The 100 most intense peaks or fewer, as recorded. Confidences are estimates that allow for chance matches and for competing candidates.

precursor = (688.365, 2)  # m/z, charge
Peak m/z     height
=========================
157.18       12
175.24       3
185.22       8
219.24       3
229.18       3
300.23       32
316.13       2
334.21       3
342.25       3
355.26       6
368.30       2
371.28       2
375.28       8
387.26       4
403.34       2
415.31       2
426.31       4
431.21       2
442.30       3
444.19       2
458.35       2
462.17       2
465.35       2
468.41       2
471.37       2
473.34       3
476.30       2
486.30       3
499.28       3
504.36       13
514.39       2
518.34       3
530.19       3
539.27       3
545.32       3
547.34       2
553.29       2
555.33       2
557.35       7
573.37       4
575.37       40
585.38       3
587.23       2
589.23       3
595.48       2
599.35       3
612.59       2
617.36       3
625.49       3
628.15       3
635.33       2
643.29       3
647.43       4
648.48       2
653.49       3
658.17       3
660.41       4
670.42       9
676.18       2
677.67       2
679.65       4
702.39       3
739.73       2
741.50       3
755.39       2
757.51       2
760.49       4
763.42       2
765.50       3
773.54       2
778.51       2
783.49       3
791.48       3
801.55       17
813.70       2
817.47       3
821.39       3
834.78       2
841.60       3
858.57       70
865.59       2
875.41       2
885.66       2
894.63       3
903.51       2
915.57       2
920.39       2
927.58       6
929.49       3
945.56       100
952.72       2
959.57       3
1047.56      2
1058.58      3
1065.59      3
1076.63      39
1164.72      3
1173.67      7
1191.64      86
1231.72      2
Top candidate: ALDMSGLLAESIR (confidence 0.99)
Modifications: none; Calculated mass: 1374.7177 Da; Matched intensity: 68%; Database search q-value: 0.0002; Order not shown by the fragments: A1-L2, S11-I12
Labelled peaks: 157.18 (a_2 or y_1-H2O) | 175.24 (y_1) | 185.22 (b_2) | 300.23 (b_3) | 375.28 (y_3) | 403.34 (a_4) | 431.21 (b_4) | 486.30 (y_4-H2O) | 504.36 (y_4) | 518.34 (b_5) | 547.34 (a_6) | 575.37 (y_5) | 660.41 (a_7) | 670.42 (b_7-H2O or y_6-H2O) | 801.55 (y_7) | 858.57 (y_8) | 927.58 (y_9-H2O) | 945.56 (y_9) | 1058.58 (y_10-H2O) | 1076.63 (y_10) | 1191.64 (y_11)

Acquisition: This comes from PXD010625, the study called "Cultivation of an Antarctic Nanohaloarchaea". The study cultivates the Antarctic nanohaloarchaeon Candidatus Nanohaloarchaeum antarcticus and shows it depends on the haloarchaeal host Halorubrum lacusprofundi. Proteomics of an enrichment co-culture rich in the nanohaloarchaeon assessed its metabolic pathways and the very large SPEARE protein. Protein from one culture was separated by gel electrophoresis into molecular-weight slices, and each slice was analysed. Recorded for this sample: run type: fraction series; organism: Candidatus Nanohaloarchaeum antarcticus with Halorubrum lacusprofundi (enrichment co-culture); material: cells (whole cell protein extract); extract: SDS-PAGE gel slice, in-gel trypsin digest; fraction: gel slice below 52 kDa. Digestion: trypsin. Instrument = Orbitrap Fusion Lumos. Fragment m/z values are accurate only to about 0.5.